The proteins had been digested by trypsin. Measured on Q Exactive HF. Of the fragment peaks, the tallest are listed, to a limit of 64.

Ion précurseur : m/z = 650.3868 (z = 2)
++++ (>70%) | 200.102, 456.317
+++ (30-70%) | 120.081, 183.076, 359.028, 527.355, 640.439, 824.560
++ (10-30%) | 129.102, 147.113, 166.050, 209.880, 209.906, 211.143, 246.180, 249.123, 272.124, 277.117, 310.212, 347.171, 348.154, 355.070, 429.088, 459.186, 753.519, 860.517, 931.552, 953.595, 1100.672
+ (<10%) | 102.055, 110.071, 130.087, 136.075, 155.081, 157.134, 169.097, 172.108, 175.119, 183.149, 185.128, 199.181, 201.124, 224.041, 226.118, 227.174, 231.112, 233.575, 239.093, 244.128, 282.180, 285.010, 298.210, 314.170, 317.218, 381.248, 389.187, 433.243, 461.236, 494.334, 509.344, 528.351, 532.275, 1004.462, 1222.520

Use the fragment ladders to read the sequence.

Neutral mass 1298.759 Da (precursor m/z 650.3868, 2+).

y ladder from the C-terminus, baseline water + proton = 19.018:
y1 147.113: +128.095 = K
y2 246.180: +99.067 = V
y4 456.317: +210.137 = possibly L/I + P (order not shown)
y5 527.355: +71.038 = A
y6 640.439: +113.084 = L/I
y7 753.519: +113.080 = L/I
y8 824.560: +71.041 = A
y9 953.595: +129.035 = E
y10 1100.672: +147.077 = F
Taking the last y ion from MH+ leaves 199.09 = possibly A + Q (order not shown)

b ladder from the N-terminus, baseline proton = 1.007:
b2 200.102: +199.095 = possibly A + Q (order not shown)
b3 347.171: +147.069 = F

These steps get as far as <199.095>FEALLA<210.137>VK, leaving the gaps open. L stands for leucine or isoleucine, which have the same mass.

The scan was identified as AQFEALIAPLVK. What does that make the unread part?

AQ weighs 199.096, for the gap of 199.095.
PL weighs 210.137, for the gap of 210.137.
The peptide's calculated mass is 1298.760 Da.

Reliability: very high, 99%
Marked peaks: {"456.317": "y4", "200.102": "b2", "527.355": "y5", "120.081": "F immonium", "183.076": "b2-NH3", "640.439": "y6", "824.560": "y8", "1100.672": "y10", "211.143": "int(PL)", "277.117": "int(FE)", "348.154": "int(FEA)", "246.180": "y2", "129.102": "y1-H2O", "753.519": "y7", "147.113": "y1", "347.171": "b3", "310.212": "int(PLV)", "953.595": "y9", "249.123": "int(FE-CO)", "459.186": "b4-NH3", "381.248": "int(APLV)", "130.087": "y1-NH3", "172.108": "a2", "183.149": "int(PL-CO)", "282.180": "int(IAP)", "185.128": "int(AL)", "461.236": "int(FEAL)", "227.174": "int(LI)", "298.210": "int(ALI)", "314.170": "int(EAL)", "169.097": "int(AP)", "157.134": "int(AL-CO)", "199.181": "int(LI-CO)", "102.055": "E immonium"}